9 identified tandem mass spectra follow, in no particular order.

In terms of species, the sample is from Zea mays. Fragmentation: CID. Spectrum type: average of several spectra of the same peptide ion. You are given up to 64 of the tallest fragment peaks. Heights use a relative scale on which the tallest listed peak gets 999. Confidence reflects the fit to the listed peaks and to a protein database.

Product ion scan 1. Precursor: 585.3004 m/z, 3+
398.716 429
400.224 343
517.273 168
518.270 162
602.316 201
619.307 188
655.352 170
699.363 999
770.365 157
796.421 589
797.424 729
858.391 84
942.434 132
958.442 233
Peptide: IGFAQPDQTPPTTPAGR
Match confidence: very likely, 90%
Labelled peaks:
y8++ 398.716
y4 400.224
b5 517.273
y6 602.316
y12++ 619.307
y7 699.363
y8 796.421
b9 958.442

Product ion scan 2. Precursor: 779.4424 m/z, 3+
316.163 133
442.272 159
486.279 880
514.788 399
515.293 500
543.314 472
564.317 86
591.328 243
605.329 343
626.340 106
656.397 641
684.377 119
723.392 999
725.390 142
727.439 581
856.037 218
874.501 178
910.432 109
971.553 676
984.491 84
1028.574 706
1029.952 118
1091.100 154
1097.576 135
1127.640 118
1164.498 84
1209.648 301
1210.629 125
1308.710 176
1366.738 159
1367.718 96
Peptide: GVEVGLAHGYLLVGPFALTGPLR
Match confidence: very likely, 90%
Labelled peaks:
int. PFA 316.163
y4 442.272
y9++ 486.279
y10++ 514.788
y10++ M+1 515.293
y5 543.314
y11++ 564.317
b12++ 605.329
b7 626.340
y6 656.397
y20+++ 684.377
y7 727.439
y8 874.501
y9 971.553
y10 1028.574
y11 1127.640
b12 1209.648
b13 1308.710

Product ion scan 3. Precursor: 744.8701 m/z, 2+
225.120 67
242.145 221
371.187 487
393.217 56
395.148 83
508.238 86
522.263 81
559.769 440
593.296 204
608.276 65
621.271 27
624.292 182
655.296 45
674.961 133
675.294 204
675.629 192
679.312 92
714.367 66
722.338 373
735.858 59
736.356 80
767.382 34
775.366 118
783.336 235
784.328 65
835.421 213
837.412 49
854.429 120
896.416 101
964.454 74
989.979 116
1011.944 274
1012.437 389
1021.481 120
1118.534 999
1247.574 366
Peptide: IQEPGEIEAEFAR
Match confidence: near certain, 99%
Labelled peaks:
b2-NH3 225.120
b2 242.145
b3 371.187
y3 393.217
b5-NH3 508.238
y4 522.263
y10++ 559.769
y5 593.296
y11++ 624.292
y12-H2O++ 679.312
y6 722.338
parent-H2O++ 735.858
parent-H2O++ M+1 736.356
b7 767.382
y7 835.421
b8 896.416
y8 964.454
y9 1021.481
y10 1118.534
y11 1247.574

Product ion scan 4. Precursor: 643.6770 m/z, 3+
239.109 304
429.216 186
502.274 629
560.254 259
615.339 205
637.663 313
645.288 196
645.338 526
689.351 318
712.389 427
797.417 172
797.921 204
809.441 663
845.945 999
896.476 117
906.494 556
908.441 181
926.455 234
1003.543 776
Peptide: HTPPPHMKPPPPPAAATGK
Match confidence: very likely, 90%
Labelled peaks:
b2 239.109
int. PPPH 429.216
y11++ 502.274
int. PPPHM 560.254
y7 615.339
parent-H2O+++ 637.663
y8 712.389
y16++ 797.417
y16++ M+1 797.921
y9 809.441
y17++ 845.945
y18++ 896.476
y10 906.494
b8-H2O 908.441
b8 926.455
y11 1003.543

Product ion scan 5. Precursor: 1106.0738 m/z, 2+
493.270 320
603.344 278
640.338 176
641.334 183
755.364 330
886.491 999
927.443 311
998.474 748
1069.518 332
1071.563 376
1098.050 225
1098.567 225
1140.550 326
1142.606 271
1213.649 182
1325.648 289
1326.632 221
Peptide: HIEIFDTAAAAGQPSVQVTQK
Match confidence: very likely, 90%
Labelled peaks:
b4 493.270
y5 603.344
b5 640.338
b6 755.364
y8 886.491
b8 927.443
b9 998.474
b10 1069.518
y10 1071.563
b11 1140.550
y11 1142.606
y12 1213.649
b13 1325.648
b13 M+1 1326.632

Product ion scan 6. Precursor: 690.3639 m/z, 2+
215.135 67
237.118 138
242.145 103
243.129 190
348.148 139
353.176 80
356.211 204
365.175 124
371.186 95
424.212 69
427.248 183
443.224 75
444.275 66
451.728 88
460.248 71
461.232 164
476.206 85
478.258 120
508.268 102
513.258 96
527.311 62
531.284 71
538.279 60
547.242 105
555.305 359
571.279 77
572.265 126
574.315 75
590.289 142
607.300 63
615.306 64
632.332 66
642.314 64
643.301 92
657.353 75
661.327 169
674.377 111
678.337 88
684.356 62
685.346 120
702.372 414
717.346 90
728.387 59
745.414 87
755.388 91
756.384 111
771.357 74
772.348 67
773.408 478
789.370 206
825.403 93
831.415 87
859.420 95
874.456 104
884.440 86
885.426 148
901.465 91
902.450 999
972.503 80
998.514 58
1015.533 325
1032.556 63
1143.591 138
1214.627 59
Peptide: LELAQFAELQAF
Match confidence: near certain, 99%
Labelled peaks:
a2 215.135
y2 237.118
int. LQ 242.145
b2 243.129
y3-NH3 348.148
int. ELQ-H2O 353.176
b3 356.211
y3 365.175
int. ELQ 371.186
b4 427.248
y4-H2O 460.248
y4-NH3 461.232
int. QFAE 476.206
y4 478.258
a5 527.311
b5-NH3 538.279
b5 555.305
y5 607.300
a6 674.377
y6 678.337
b6-H2O 684.356
b6-NH3 685.346
b6 702.372
a7 745.414
b7-H2O 755.388
b7-NH3 756.384
b7 773.408
y7 825.403
a8 874.456
b8-H2O 884.440
b8-NH3 885.426
b8 902.450
b9-NH3 998.514
b9 1015.533
b10 1143.591
b11 1214.627

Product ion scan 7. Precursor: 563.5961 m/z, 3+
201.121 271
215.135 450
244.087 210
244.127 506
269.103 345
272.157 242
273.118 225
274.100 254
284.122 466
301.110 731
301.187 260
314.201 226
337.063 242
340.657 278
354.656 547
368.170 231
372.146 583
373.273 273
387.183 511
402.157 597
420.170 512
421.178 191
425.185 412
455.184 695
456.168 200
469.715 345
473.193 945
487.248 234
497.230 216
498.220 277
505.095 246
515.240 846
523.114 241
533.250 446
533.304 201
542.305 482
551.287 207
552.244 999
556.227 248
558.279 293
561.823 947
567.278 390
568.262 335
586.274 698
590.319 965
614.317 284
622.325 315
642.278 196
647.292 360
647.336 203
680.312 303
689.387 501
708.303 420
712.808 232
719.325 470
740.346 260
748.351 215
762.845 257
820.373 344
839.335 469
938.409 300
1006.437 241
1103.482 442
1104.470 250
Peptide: ITGDQAPGETWHMVF
Match confidence: near certain, 99%
Labelled peaks:
b2 215.135
b3 272.157
int. TGD 274.100
int. PGE 284.122
int. GDQ 301.110
int. HMV 368.170
int. GDQA 372.146
b4 387.183
int. TGDQ 402.157
int. TWH 425.185
int. WHM 455.184
a5 487.248
b5-H2O 497.230
b5-NH3 498.220
b5 515.240
y4 533.250
y9++ 552.244
int. TWHM 556.227
a6 558.279
b6-H2O 568.262
b6 586.274
b12++ 647.292
int. PGETWH 708.303
b13++ 712.808
y5 719.325
b8 740.346
y6 820.373
y8 1006.437
y9 1103.482
y9 M+1 1104.470

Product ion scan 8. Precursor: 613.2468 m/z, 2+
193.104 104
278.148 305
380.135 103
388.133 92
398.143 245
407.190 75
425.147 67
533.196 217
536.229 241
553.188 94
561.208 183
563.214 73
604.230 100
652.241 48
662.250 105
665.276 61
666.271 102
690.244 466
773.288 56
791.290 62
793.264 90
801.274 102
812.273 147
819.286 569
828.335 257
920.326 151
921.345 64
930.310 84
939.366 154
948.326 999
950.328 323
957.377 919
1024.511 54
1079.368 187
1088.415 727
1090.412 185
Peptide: HMEYEEEMK
Match confidence: near certain, 99%
Labelled peaks:
y2 278.148
b3-H2O 380.135
int. EEE 388.133
b3 398.143
y3 407.190
y4 536.229
int. MEYE 553.188
b4 561.208
parent-H2O++ 604.230
a5 662.250
y5 665.276
b5 690.244
a6 791.290
b6-H2O 801.274
b6 819.286
y6 828.335
a7 920.326
a7 M+1 921.345
b7-H2O 930.310
y7-H2O 939.366
b7 948.326
y7 957.377
b8 1079.368
y8 1088.415

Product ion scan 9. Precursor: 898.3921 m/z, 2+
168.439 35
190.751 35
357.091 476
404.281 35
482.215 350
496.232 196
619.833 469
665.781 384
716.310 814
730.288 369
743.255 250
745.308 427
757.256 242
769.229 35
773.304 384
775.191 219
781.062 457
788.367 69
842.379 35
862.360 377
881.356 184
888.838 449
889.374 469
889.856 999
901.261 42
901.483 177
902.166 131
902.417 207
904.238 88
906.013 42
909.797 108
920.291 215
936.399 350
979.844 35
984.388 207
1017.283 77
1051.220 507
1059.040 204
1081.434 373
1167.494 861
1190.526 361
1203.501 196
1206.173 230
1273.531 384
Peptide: KNEEQSYGGSGYGYEK
Match confidence: very likely, 90%
Labelled peaks:
y4 496.232
b6 716.310
y8-H2O 842.379
b7-NH3 862.360
parent-H2O++ 889.374
parent-NH3++ 889.856
b8 936.399
y11 1167.494